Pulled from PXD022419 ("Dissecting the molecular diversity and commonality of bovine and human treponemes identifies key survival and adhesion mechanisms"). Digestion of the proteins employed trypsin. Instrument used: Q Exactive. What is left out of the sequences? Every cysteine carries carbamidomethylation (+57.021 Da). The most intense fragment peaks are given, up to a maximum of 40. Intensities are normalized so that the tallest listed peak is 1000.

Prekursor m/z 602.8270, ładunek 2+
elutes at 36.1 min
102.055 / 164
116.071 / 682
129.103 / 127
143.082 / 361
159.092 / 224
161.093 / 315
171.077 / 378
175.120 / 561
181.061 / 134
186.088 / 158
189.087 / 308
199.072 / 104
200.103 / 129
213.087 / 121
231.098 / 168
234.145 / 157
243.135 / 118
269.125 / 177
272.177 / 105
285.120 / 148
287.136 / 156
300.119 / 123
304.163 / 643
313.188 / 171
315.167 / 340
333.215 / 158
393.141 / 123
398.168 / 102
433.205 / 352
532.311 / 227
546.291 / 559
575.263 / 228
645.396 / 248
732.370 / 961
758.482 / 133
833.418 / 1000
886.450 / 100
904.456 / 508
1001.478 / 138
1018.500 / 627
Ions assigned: 102.055: a1; 129.103: y1-H2O; 189.087: a2; 199.072: b2-H2O; 234.145: y2; 300.119: b3-H2O; 333.215: y3; 532.311: y5; 645.396: y6; 758.482: y7
Proposed peptide: ESTEIIAQVSK - 90%
PTMs: none; Molecular formula: C51H89N13O20; Intensity explained: 15%; Bond coverage: 5 of 10; From protein: Methyl-accepting chemotaxis protein (HMPREF9195_01046, A0AA87TF93); Protein positions: 573-583; Measured neutral mass: 1203.639 Da
Probably mixed in: STNATWIEER (2+, m/z 603.79): 175.120: y1; 304.163: y2; 433.205: y3; 546.291: y4; 732.370: y5; 833.418: y6; 904.456: y7; 1018.500: y8